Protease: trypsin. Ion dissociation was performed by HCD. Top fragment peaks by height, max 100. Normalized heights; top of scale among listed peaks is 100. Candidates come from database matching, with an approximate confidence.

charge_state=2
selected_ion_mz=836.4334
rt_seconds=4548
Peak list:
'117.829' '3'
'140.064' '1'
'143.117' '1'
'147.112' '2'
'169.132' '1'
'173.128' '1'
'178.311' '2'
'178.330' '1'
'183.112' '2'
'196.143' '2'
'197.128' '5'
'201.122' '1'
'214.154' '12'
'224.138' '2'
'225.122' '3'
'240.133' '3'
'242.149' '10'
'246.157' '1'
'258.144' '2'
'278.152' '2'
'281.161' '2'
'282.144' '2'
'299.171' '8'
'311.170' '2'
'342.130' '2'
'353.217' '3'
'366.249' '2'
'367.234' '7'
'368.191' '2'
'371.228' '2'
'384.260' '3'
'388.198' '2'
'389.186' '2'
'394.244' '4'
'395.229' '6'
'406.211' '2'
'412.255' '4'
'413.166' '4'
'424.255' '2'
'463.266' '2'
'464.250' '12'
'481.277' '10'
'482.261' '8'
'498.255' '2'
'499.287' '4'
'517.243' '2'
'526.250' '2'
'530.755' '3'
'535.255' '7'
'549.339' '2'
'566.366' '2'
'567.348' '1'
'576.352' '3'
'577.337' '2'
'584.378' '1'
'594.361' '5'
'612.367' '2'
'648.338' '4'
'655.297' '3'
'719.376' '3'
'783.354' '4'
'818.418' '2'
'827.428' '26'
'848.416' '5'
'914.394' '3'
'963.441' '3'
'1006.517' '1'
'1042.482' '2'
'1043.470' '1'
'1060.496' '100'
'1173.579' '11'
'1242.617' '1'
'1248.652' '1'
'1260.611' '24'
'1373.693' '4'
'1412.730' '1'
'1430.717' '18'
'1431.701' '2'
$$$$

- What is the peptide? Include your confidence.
  QLGLSIPDEAIEQMK
Confidence in the match: 0.99

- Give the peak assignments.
  147.112 (y1), 173.128 (int(LS-CO)), 183.112 (int(LS-H2O)), 201.122 (int(LS)), 214.154 (a2), 224.138 (b2-H2O), 225.122 (b2-NH3), 240.133 (int(GLS-H2O)), 242.149 (b2), 258.144 (int(GLS)), 278.152 (y2), 281.161 (b3-H2O), 282.144 (b3-NH3), 299.171 (b3), 342.130 (int(PDE)), 371.228 (int(LGLS)), 384.260 (a4), 388.198 (y3-H2O), 389.186 (y3-NH3), 394.244 (b4-H2O), 395.229 (b4-NH3), 406.211 (y3), 412.255 (b4), 413.166 (int(PDEA)), 481.277 (b5-H2O), 482.261 (b5-NH3), 499.287 (b5), 517.243 (y4-H2O), 526.250 (int(PDEAI)), 530.755 (y9(2+)), 535.255 (y4), 584.378 (a6), 594.361 (b6-H2O), 612.367 (b6), 648.338 (y5), 655.297 (int(PDEAIE)), 719.376 (y6), 827.428 (prec-H2O(2+)), 848.416 (y7), 963.441 (y8), 1006.517 (b10-H2O), 1042.482 (y9-H2O), 1043.470 (y9-NH3), 1060.496 (y9), 1173.579 (y10), 1248.652 (b12-H2O), 1260.611 (y11), 1373.693 (y12), 1430.717 (y13)

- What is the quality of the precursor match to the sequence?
  By calculation the m/z is 836.4347, which means an error of -1.6 ppm.